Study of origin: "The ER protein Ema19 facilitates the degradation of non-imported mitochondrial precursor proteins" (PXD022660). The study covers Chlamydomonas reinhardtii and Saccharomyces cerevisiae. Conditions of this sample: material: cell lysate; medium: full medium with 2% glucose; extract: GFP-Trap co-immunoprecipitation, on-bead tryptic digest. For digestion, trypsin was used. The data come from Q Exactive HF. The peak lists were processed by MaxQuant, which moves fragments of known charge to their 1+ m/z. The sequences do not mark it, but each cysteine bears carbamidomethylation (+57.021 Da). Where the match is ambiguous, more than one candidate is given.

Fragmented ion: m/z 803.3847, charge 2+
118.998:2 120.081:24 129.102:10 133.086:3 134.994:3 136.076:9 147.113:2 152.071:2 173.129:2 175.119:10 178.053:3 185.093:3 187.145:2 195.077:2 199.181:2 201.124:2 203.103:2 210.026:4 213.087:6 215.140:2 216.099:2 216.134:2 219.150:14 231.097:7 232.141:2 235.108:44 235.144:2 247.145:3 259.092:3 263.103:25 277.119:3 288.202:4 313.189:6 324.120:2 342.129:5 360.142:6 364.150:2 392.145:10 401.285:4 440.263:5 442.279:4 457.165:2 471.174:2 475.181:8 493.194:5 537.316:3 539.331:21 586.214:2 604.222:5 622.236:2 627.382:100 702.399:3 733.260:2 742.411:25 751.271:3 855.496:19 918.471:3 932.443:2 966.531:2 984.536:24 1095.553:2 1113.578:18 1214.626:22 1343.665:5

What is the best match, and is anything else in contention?
DFETEEIDPELLR
Probability: 0.99
Next best: none

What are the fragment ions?
120.081 (immonium F); 175.119 (y1); 185.093 (DP-CO internal); 203.103 (ET-CO internal); 213.087 (DP internal); 231.097 (ET internal); 235.108 (a2); 259.092 (EE internal); 263.103 (b2); 277.119 (FE internal); 288.202 (y2); 324.120 (DPE-H2O internal); 342.129 (DPE internal); 360.142 (ETE internal); 364.150 (a3); 392.145 (b3); 401.285 (y3); 475.181 (b4-H2O); 493.194 (b4); 604.222 (b5-H2O); 622.236 (b5); 627.382 (y5); 733.260 (b6-H2O); 742.411 (y6); 751.271 (b6); 855.496 (y7); 966.531 (y8-H2O); 984.536 (y8); 1113.578 (y9); 1214.626 (y10); 1343.665 (y11)

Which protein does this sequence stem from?
Large ribosomal subunit protein uL18 (RPL5, P26321, Saccharomyces cerevisiae), residues 184 to 196.

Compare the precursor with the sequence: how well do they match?
theoretical_mz=803.3858; error=-1.3 ppm.